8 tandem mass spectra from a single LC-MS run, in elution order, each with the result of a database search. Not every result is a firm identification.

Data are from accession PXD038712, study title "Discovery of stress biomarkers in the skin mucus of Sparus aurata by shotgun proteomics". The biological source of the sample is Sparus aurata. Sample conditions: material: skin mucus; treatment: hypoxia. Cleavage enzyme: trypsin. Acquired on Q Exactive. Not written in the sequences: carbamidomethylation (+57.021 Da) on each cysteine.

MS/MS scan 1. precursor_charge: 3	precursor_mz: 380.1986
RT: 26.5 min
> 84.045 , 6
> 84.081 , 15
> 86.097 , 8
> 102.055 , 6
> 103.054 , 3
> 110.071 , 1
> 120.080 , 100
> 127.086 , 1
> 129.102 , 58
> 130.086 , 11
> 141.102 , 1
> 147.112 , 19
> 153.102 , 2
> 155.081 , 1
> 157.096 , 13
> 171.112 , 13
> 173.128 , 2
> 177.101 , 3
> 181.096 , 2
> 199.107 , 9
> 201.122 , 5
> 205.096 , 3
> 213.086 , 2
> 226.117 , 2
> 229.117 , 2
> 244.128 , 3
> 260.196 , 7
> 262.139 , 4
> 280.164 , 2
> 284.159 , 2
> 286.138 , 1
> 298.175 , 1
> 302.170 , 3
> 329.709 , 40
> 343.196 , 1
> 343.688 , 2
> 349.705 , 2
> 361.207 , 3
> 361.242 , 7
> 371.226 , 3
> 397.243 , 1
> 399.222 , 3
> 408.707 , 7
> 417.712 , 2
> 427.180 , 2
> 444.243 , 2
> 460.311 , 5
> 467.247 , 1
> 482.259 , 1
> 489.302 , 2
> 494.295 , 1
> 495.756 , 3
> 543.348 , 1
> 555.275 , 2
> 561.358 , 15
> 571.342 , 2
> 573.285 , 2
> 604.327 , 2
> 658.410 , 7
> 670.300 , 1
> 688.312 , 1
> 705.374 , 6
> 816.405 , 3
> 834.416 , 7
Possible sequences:
- FGVETDKVDK picked at isotope +1 | 99%
Protein match: Cortactin (CTTN, A0A671XRS5)
Protein's organism: Sparus aurata
Annotation: {"147.112": "y(1)", "262.139": "y(2)", "361.207": "y(3)", "489.302": "y(4)", "604.327": "y(5)", "705.374": "y(6)", "834.416": "y(7)", "417.712": "y(7)++", "467.247": "y(8)++", "495.756": "y(9)++", "205.096": "b(2)", "129.102": "y(1)-H2O", "130.086": "y(1)-NH3", "244.128": "y(2)-H2O", "343.196": "y(3)-H2O", "816.405": "y(7)-H2O", "408.707": "y(7)-H2O++", "177.101": "a(2)", "286.138": "int(GVE)", "444.243": "int(TDKV)", "84.045": "imm(E-H2O)", "84.081": "imm(K-NH3)", "102.055": "imm(E)", "120.080": "imm(F)"}

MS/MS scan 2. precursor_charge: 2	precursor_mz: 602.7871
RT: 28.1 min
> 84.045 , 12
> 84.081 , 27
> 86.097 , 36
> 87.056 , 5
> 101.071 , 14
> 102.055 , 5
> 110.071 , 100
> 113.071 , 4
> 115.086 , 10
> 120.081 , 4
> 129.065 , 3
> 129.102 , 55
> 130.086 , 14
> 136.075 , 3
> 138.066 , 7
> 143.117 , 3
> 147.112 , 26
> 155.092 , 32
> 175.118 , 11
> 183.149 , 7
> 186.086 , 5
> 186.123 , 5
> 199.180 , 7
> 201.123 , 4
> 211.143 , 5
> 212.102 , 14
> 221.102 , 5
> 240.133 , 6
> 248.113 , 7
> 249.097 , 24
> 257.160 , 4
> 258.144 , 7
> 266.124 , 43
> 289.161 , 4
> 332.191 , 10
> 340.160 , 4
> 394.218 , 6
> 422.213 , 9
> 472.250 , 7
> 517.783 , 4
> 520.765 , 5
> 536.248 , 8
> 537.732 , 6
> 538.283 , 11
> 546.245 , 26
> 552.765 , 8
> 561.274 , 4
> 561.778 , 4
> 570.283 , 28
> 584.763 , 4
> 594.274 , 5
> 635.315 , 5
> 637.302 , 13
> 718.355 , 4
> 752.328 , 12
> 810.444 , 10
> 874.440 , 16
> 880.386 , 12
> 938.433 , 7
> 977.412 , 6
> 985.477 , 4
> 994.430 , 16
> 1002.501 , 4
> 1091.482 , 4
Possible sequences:
- LPNQDSNFNR | 75%
Annotation: {"175.118": "y(1)", "289.161": "y(2)", "637.302": "y(5)", "752.328": "y(6)", "880.386": "y(7)", "994.430": "y(8)", "1091.482": "y(9)", "546.245": "y(9)++", "211.143": "b(2)", "977.412": "y(8)-NH3", "537.732": "y(9)-NH3++", "183.149": "a(2)", "594.274": "precursor-NH3++", "340.160": "int(PNQ)", "84.045": "imm(Q-NH3)", "86.097": "imm(L/I)", "87.056": "imm(N)", "101.071": "imm(Q)", "120.081": "imm(F)"}

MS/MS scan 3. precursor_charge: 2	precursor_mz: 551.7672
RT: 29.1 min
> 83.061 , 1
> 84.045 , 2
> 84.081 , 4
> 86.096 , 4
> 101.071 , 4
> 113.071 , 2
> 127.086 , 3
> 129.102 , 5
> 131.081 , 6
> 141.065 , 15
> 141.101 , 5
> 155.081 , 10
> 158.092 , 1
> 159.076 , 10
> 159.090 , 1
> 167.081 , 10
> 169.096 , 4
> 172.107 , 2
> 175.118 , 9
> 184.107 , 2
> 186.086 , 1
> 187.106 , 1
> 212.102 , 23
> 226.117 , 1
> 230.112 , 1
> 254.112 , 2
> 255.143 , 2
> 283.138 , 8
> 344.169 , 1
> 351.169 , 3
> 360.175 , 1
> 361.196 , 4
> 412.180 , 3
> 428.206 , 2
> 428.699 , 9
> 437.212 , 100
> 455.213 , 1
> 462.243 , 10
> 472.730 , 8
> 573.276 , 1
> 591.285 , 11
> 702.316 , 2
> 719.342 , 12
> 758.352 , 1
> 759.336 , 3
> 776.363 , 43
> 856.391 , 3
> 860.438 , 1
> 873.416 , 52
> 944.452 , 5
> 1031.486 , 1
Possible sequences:
- ASAPGQETWR | 99%
Protein match: Periplakin (PPL, A0A671V0I1)
Protein's organism: Sparus aurata
Annotation: {"175.118": "y(1)", "361.196": "y(2)", "462.243": "y(3)", "591.285": "y(4)", "719.342": "y(5)", "360.175": "y(5)++", "776.363": "y(6)", "873.416": "y(7)", "437.212": "y(7)++", "944.452": "y(8)", "472.730": "y(8)++", "1031.486": "y(9)", "159.076": "b(2)", "230.112": "b(3)", "158.092": "y(1)-NH3", "344.169": "y(2)-NH3", "573.276": "y(4)-H2O", "702.316": "y(5)-NH3", "351.169": "y(5)-H2O++", "758.352": "y(6)-H2O", "759.336": "y(6)-NH3", "856.391": "y(7)-NH3", "428.206": "y(7)-H2O++", "428.699": "y(7)-NH3++", "141.065": "b(2)-H2O", "212.102": "b(3)-H2O", "131.081": "a(2)", "127.086": "int(PG-CO)", "141.101": "int(AP-CO)", "155.081": "int(PG)", "169.096": "int(AP)", "186.086": "int(GQ)", "226.117": "int(APG)", "283.138": "int(PGQ)", "412.180": "int(PGQE)", "84.045": "imm(E-H2O)", "101.071": "imm(Q)", "159.090": "imm(W)"}

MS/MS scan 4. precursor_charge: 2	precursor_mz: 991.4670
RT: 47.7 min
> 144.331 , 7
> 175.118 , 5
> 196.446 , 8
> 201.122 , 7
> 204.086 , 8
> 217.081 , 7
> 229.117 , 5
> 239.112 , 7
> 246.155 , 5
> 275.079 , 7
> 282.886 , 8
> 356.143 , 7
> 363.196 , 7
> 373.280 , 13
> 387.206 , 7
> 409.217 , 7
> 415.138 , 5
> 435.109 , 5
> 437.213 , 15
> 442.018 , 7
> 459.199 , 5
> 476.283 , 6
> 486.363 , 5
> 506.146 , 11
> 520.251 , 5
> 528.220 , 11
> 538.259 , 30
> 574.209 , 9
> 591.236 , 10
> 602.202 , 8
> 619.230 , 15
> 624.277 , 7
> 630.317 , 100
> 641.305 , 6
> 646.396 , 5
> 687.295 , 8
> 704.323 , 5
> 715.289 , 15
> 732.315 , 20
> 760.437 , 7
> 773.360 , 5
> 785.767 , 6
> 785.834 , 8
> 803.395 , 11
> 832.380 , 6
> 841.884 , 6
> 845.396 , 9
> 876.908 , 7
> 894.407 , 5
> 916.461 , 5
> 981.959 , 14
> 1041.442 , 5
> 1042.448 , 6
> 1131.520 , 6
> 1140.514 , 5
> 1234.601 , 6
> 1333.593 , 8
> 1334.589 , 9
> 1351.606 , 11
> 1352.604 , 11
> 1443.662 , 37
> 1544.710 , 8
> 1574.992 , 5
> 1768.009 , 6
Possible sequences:
- DLAHTPSQSEGLDPGTEAR picked at isotope +1 | 90%
Protein match: Cyclin-K (CCNK, A0A671V1P5)
Protein's organism: Sparus aurata
Annotation: {"175.118": "y(1)", "246.155": "y(2)", "630.317": "y(6)", "1131.520": "y(11)", "1443.662": "y(14)", "1544.710": "y(15)", "876.908": "y(17)++", "229.117": "b(2)", "437.213": "b(4)", "538.259": "b(5)", "1351.606": "b(13)", "520.251": "b(5)-H2O", "1333.593": "b(13)-H2O", "1334.589": "b(13)-NH3", "201.122": "a(2)", "409.217": "a(4)", "981.959": "precursor-H2O++", "217.081": "int(SE)", "239.112": "int(HT)", "1352.604": "b(13) M+1"}

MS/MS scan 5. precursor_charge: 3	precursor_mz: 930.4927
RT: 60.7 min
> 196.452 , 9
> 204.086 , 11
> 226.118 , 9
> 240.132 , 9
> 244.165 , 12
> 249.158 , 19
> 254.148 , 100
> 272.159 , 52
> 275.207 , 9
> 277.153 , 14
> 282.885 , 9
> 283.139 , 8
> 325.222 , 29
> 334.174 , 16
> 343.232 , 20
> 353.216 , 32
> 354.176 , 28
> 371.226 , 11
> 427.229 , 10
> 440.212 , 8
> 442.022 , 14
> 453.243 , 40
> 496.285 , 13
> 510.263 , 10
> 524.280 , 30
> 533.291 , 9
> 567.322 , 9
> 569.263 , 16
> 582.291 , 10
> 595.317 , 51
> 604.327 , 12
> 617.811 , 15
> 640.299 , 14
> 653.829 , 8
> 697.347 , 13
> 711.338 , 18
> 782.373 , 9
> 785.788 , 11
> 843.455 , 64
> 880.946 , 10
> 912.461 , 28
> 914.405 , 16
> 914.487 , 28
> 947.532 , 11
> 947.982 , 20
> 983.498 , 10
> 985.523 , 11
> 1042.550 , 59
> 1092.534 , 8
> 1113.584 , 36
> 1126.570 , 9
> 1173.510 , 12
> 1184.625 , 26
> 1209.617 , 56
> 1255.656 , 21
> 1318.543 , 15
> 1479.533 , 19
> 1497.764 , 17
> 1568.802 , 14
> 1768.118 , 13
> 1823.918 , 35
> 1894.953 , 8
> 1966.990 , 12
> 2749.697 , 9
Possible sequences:
- LASVPAGGAVAAPSAAGGGAAAAGAAPAAAEEKK picked at isotope +1 | 99%
Protein match: Large ribosomal subunit protein P2 (RPLP2, A0A671YV01)
Protein's organism: Sparus aurata
Annotation: {"275.207": "y(2)", "533.291": "y(4)", "604.327": "y(5)", "843.455": "y(8)", "914.487": "y(9)", "985.523": "y(10)", "1042.550": "y(11)", "1113.584": "y(12)", "1184.625": "y(13)", "1255.656": "y(14)", "1497.764": "y(18)", "1568.802": "y(19)", "1823.918": "y(22)", "912.461": "y(22)++", "1894.953": "y(23)", "947.982": "y(23)++", "983.498": "y(24)++", "1209.617": "y(30)++", "272.159": "b(3)", "371.226": "b(4)", "254.148": "b(3)-H2O", "353.216": "b(4)-H2O", "947.532": "b(12)-H2O", "244.165": "a(3)", "343.232": "a(4)", "226.118": "int(PAG)", "240.132": "int(AAP)", "283.139": "int(PAGG)", "354.176": "int(PAGGA)", "440.212": "int(PAAAE)", "453.243": "int(PAGGAV)"}

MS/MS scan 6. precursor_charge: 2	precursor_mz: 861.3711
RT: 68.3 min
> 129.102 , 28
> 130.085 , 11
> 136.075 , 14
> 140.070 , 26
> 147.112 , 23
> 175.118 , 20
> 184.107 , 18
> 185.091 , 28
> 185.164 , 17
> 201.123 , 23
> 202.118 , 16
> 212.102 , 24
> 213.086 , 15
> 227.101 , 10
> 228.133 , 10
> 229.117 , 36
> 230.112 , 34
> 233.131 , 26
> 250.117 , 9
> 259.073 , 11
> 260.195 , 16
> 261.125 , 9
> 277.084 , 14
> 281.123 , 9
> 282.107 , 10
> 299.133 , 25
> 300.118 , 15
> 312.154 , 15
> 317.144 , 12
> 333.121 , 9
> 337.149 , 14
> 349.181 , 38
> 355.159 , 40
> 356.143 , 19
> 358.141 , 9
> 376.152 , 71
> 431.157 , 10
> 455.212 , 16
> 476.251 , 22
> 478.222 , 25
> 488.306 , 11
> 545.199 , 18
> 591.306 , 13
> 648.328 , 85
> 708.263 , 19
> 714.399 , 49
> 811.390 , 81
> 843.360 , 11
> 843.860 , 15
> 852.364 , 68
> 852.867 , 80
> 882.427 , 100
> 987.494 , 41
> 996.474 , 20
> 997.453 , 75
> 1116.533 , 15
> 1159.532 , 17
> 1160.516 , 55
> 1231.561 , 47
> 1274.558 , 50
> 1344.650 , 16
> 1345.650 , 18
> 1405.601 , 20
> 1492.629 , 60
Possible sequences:
- QTSMNYN[Deamidated]AYGLESSR | 95%
Protein match: Keratin, type II cytoskeletal 8-like (LOC115583920, A0A671XHD7)
Protein's organism: Sparus aurata
Annotation: {"175.118": "y(1)", "349.181": "y(3)", "478.222": "y(4)", "591.306": "y(5)", "648.328": "y(6)", "811.390": "y(7)", "882.427": "y(8)", "997.453": "y(9)", "1160.516": "y(10)", "1274.558": "y(11)", "1405.601": "y(12)", "1492.629": "y(13)", "230.112": "b(2)", "317.144": "b(3)", "212.102": "b(2)-H2O", "213.086": "b(2)-NH3", "299.133": "b(3)-H2O", "300.118": "b(3)-NH3", "431.157": "b(4)-NH3", "545.199": "b(5)-NH3", "708.263": "b(6)-NH3", "202.118": "a(2)", "852.364": "precursor-H2O++", "333.121": "int(SMN)", "136.075": "imm(Y)", "852.867": "precursor-H2O++ M+1"}

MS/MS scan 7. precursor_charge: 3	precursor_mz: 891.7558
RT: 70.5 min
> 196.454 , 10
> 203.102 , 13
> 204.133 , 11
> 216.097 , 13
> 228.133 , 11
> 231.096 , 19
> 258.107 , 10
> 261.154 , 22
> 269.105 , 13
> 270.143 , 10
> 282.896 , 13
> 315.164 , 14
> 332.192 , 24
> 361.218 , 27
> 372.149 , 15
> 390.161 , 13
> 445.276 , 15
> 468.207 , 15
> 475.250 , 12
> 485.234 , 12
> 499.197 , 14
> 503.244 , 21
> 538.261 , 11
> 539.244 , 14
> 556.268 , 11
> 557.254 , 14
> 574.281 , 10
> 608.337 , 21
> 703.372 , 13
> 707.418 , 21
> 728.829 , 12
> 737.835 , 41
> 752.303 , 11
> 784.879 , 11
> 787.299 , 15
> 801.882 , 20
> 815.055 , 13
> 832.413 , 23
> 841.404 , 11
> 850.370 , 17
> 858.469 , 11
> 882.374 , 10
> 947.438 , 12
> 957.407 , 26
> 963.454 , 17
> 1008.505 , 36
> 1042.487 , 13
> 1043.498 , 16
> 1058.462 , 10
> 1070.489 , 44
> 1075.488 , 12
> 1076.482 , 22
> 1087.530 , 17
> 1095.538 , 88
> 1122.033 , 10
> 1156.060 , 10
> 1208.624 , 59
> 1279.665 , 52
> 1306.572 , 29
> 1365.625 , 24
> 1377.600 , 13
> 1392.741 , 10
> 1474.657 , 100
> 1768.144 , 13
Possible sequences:
- TEMHSSNLGLKPATEEDENLDSVR picked at isotope +1 | 99%
Protein match: Family with sequence similarity 83 member Hb (fam83hb, A0A671UF93)
Protein's organism: Sparus aurata
Annotation: {"361.218": "y(3)", "703.372": "y(6)", "832.413": "y(7)", "947.438": "y(8)", "1076.482": "y(9)", "1306.572": "y(11)", "1377.600": "y(12)", "1474.657": "y(13)", "737.835": "y(13)++", "801.882": "y(14)++", "1087.530": "y(20)++", "1156.060": "y(21)++", "231.096": "b(2)", "499.197": "b(4)", "787.299": "b(7)", "957.407": "b(9)", "1070.489": "b(10)", "728.829": "y(13)-H2O++", "882.374": "b(8)-H2O", "203.102": "a(2)", "270.143": "int(PAT)", "315.164": "int(SNL)"}

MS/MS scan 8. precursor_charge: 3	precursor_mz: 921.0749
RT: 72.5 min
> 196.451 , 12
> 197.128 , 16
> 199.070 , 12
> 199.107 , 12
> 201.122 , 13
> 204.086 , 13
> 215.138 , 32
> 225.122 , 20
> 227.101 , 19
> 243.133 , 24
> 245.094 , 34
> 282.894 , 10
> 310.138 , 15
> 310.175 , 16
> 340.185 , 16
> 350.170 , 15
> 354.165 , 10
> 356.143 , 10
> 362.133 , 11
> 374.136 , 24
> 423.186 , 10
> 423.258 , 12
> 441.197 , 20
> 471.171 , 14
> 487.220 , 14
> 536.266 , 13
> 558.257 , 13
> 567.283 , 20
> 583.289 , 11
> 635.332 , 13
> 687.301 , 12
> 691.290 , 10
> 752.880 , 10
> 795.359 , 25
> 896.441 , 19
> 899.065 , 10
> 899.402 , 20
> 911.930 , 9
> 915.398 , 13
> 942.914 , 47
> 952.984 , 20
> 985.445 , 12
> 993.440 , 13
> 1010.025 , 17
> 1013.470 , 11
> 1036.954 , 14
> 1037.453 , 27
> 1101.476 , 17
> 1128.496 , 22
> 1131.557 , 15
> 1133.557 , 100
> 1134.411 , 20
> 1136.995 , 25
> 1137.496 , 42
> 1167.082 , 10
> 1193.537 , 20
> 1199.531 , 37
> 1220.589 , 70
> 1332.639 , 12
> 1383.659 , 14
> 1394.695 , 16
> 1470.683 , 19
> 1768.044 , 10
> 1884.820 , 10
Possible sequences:
- M[Oxidation]PELAESTPEEDSKADASNSACLYK picked at isotope +2 | 95%
- MP[Oxidation]ELAESTPEEDSKADASNSACLYK picked at isotope +2 | 5%
Protein match: Macrophage-capping protein (CAPG, A0A671VU84)
Protein's organism: Sparus aurata
Annotation for the leading candidate: {"310.175": "y(2)", "423.258": "y(3)", "583.289": "y(4)", "1013.470": "y(9)", "1128.496": "y(10)", "1199.531": "y(11)", "1884.820": "y(17)", "942.914": "y(17)++", "993.440": "y(18)++", "1036.954": "y(19)++", "1136.995": "y(21)++", "1193.537": "y(22)++", "245.094": "b(2)", "374.136": "b(3)", "487.220": "b(4)", "558.257": "b(5)", "687.301": "b(6)", "1101.476": "b(10)", "310.138": "b(3)-CH4SO", "899.065": "precursor-CH4SO+++", "340.185": "int(PEL)", "356.143": "int(PEE)", "471.171": "int(PEED)", "899.402": "precursor-CH4SO+++ M+1", "1037.453": "y(19)++ M+1", "1137.496": "y(21)++ M+1"}